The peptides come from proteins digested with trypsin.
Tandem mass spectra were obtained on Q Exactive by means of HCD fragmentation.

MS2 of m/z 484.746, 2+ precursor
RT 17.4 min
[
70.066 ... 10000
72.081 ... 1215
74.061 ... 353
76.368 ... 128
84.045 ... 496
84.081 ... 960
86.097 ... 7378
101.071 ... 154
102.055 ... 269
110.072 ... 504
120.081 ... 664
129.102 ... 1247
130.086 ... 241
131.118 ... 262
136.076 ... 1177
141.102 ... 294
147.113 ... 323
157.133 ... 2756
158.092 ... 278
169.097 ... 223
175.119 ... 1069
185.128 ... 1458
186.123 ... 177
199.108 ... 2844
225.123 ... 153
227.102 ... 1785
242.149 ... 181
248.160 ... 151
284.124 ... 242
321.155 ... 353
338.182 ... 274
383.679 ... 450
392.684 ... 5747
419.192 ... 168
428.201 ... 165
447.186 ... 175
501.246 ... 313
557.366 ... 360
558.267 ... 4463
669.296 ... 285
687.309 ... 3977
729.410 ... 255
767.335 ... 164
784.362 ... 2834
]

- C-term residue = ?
  Residue: arginine (R).

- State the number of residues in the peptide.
  8 residues.

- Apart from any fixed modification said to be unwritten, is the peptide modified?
  The answer is no.

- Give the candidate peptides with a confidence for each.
    LAPEGYYR [99%]

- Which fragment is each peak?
  70.07 -> immonium P, 84.05 -> immonium E-H2O, 86.10 -> immonium L/I, 102.06 -> immonium E, 136.08 -> immonium Y, 141.10 -> internal AP-CO, 157.13 -> a2, 158.09 -> y1-NH3, 169.10 -> internal AP, 175.12 -> y1, 185.13 -> b2, 199.11 -> internal PE-CO, 227.10 -> internal PE, 284.12 -> internal PEG, 321.16 -> y2-NH3, 338.18 -> y2, 383.68 -> y6-H2O++, 392.68 -> y6++, 428.20 -> y7++, 447.19 -> internal PEGY, 501.25 -> y3, 558.27 -> y4, 669.30 -> y5-H2O, 687.31 -> y5, 767.34 -> y6-NH3, 784.36 -> y6

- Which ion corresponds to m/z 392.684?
  What appears at m/z 392.684 is y6++, namely the last 6 residues (PEGYYR), charge 2+.